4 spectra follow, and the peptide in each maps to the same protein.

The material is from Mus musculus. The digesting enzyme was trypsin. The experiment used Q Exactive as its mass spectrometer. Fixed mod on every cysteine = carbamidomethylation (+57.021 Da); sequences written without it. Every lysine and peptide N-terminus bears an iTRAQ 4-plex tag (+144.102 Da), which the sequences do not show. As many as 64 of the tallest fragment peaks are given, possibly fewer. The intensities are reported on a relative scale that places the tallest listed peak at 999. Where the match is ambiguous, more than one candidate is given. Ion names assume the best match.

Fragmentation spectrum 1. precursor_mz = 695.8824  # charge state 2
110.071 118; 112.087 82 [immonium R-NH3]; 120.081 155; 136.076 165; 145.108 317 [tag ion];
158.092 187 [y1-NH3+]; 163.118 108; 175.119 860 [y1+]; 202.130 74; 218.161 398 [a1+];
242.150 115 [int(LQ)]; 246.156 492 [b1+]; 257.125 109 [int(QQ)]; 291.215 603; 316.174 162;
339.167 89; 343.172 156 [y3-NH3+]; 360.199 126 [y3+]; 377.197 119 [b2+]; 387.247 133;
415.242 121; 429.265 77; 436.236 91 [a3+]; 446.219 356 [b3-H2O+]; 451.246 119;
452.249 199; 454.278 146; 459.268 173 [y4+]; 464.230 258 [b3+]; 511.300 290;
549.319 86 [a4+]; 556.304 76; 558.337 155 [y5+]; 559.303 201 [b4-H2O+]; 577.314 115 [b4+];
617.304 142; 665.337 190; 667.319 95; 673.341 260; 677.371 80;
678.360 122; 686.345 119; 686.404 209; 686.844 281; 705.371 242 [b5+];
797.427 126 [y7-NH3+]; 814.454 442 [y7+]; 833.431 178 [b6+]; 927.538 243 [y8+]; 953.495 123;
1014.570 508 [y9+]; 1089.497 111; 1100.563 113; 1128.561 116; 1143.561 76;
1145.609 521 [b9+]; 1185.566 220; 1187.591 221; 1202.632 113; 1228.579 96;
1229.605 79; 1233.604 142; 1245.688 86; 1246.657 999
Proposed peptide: TMSLQQVVNAR, 0.99

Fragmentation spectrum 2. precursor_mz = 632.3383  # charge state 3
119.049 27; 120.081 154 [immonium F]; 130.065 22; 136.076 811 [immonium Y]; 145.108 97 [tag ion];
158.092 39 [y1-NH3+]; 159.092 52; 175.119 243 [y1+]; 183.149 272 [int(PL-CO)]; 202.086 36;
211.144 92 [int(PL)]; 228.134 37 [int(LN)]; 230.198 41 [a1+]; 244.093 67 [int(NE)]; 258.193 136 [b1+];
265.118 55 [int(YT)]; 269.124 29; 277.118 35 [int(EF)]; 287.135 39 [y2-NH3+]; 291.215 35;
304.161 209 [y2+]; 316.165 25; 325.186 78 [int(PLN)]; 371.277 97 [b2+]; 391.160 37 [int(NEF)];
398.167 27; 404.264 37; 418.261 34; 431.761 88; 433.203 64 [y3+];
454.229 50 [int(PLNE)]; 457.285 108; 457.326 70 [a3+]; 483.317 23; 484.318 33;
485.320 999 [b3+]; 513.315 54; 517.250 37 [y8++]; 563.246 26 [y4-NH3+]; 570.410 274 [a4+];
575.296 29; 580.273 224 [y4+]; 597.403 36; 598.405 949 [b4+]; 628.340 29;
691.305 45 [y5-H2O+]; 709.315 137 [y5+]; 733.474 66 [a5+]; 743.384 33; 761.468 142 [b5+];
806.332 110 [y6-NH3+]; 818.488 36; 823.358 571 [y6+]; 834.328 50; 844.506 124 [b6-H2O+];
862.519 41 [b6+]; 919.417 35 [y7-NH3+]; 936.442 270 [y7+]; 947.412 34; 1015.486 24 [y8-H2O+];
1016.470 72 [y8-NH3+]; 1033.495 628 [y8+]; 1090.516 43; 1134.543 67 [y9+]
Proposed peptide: ILNLYTPLNEFEER, 0.99

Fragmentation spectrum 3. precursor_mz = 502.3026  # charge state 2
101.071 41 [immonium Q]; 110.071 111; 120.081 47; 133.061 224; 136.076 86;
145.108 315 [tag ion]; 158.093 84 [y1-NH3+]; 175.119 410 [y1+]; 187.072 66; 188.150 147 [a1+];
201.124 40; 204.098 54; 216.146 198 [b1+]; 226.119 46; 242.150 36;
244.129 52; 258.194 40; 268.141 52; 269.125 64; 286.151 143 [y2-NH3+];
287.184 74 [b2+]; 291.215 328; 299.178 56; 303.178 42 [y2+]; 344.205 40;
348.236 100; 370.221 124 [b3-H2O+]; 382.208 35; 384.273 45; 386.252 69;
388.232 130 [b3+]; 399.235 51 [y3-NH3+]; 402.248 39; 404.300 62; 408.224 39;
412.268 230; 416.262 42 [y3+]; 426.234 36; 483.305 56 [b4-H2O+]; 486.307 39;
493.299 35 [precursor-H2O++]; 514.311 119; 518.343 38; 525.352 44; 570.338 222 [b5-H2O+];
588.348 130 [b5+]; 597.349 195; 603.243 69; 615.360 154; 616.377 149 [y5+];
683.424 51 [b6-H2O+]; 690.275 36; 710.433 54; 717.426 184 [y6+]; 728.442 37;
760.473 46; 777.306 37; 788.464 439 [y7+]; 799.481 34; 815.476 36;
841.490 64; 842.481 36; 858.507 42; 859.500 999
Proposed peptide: AATLSLQR, 0.99

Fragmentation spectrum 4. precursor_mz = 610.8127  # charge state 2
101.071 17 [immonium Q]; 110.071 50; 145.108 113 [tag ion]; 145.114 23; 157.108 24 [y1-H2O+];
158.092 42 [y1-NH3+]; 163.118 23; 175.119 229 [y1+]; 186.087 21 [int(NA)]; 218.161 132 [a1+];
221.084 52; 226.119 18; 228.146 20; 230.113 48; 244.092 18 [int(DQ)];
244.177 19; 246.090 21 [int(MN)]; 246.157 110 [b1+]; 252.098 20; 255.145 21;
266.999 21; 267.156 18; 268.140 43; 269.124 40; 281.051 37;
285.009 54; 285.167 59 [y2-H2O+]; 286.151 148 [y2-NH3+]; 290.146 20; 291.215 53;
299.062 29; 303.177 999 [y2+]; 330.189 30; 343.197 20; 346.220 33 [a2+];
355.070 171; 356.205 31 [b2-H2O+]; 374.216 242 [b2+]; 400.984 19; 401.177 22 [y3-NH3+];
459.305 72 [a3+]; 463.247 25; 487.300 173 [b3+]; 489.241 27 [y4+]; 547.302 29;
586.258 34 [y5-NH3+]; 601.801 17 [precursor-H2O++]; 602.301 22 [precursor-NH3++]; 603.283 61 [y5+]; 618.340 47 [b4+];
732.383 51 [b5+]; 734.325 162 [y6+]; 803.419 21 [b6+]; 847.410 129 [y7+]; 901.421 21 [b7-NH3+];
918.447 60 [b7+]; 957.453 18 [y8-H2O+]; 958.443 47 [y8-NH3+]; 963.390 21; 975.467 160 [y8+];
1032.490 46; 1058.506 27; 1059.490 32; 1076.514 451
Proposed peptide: TQIMNADQR, 0.99

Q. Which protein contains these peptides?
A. Unconventional myosin-Vb (Myo5b, P21271).